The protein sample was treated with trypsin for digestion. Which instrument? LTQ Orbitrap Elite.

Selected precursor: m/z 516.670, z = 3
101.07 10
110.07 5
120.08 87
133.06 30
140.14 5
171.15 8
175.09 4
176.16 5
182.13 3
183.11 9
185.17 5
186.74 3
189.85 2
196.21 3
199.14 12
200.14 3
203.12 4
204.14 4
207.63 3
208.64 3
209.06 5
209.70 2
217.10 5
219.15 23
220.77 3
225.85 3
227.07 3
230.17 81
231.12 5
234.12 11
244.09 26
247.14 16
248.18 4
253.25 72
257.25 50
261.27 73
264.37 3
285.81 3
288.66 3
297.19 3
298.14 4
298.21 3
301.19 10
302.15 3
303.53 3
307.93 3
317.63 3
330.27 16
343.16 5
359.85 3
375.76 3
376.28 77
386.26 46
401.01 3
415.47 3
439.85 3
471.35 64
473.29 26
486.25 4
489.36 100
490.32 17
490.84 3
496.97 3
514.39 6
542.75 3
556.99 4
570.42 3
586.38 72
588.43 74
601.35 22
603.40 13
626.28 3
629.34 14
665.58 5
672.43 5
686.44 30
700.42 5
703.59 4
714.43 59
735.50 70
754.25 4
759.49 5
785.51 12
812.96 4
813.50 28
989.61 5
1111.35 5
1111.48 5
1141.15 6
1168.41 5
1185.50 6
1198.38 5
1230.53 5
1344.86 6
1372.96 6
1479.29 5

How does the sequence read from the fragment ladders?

The precursor, m/z 516.670 with charge state 3+, has neutral mass 1546.988 Da.

y ladder as read from the C-terminus, with water plus a proton (19.018) as the base:
y1 376.28: +357.26 = K(+229.16)
y2 489.36: +113.08 = L/I
y3 588.43: +99.07 = V
y4 735.50: +147.07 = F
Whole peptide (MH+) minus the last y ion: 812.50 = a gap, left open

b ladder (N-terminus first), start = proton (1.007):
b2 471.35: +470.34 = perhaps K(+229.16) + L/I (order unknown)
b3 586.38: +115.03 = D
b4 714.43: +128.05 = Q
b5 813.50: +99.07 = V

Reading, N- to C-terminus: [470.34]DQVFVLK[TMT6plex] (unresolved stretches are given as masses). Mass does not tell L from I, so L stands for either.

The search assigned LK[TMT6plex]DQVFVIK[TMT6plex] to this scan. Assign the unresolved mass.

470.34 Da is LK[TMT6plex], whose residues add up to 470.342.
The whole peptide comes to 1546.985 Da, against 1546.988 measured.

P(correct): 99%
Identified fragments: 101.07 -> immonium Q; 120.08 -> immonium F; 219.15 -> VF-CO internal; 230.17 -> whole tag; 244.09 -> DQ internal; 247.14 -> VF internal; 343.16 -> DQV internal; 376.28 -> y1; 471.35 -> b2; 473.29 -> K[TMT6plex]D internal; 489.36 -> y2; 570.42 -> y3-H2O; 586.38 -> b3; 588.43 -> y3; 601.35 -> K[TMT6plex]DQ internal; 686.44 -> a4; 700.42 -> K[TMT6plex]DQV internal; 714.43 -> b4; 735.50 -> y4; 785.51 -> a5; 813.50 -> b5